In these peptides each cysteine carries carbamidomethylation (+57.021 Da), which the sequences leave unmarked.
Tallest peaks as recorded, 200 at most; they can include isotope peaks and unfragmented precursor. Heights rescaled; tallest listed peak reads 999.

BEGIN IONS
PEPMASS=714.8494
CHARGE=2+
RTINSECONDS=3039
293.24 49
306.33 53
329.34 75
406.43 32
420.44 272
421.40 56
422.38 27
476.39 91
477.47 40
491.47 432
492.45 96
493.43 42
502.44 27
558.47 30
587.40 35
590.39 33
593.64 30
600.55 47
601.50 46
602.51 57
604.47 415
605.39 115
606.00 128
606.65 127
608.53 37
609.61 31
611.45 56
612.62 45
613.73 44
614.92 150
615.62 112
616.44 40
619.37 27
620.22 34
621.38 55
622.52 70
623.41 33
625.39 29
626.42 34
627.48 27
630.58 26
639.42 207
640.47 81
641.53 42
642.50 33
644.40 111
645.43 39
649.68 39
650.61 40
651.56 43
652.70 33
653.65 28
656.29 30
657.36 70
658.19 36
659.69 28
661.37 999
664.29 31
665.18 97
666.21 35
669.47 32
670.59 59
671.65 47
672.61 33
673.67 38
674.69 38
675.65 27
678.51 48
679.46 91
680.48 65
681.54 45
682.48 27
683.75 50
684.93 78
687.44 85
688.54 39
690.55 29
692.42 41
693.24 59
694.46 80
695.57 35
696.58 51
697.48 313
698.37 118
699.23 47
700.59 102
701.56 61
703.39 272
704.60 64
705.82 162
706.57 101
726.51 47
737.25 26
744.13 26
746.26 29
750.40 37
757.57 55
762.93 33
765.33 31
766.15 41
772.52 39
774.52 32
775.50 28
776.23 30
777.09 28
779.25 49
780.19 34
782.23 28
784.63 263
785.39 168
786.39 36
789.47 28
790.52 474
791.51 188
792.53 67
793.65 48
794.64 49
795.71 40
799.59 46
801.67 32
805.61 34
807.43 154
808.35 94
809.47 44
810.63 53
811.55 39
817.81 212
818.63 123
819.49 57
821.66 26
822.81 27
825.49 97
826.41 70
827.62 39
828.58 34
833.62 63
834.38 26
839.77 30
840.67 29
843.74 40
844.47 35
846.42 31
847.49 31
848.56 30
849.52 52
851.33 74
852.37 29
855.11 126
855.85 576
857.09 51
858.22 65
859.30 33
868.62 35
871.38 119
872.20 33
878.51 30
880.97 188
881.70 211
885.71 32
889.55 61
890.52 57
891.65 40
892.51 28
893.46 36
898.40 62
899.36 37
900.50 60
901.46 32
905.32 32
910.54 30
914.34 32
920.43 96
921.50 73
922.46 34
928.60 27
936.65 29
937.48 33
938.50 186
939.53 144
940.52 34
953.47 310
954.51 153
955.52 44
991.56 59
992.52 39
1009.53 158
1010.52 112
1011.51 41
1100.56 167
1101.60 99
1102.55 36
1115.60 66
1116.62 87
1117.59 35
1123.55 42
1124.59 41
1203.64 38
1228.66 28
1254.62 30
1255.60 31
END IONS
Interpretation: AEQFYSVIANMR
Confidence: confident, 99%
Matched intensity: 31%
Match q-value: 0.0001
Annotated peaks: 420.44 [y3], 421.40 [y3 iso1], 476.39 [b4], 491.47 [y4], 492.45 [y4 iso1], 604.47 [y5], 605.39 [y5 iso1], 614.92 [y10^2], 639.42 [b5], 640.47 [b5 iso1], 679.46 [y11^2], 703.39 [y6], 705.82 [precursor-18^2], 790.52 [y7], 791.51 [y7 iso1], 807.43 [b7-18], 808.35 [b7-18 iso1], 825.49 [b7], 920.43 [b8-18], 938.50 [b8], 953.47 [y8], 954.51 [y8 iso1], 1009.53 [b9], 1010.52 [b9 iso1], 1100.56 [y9], 1101.60 [y9 iso1], 1123.55 [b10], 1228.66 [y10], 1254.62 [b11]

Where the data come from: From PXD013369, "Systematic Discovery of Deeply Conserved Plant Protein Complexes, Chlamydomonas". Organism: Chlamydomonas reinhardtii. Sample details: run type: fraction series; material: whole cells; fraction: 50. Digestion: trypsin. Acquired with CID fragmentation. Low-resolution MS/MS; allow 0.5 m/z on fragment masses.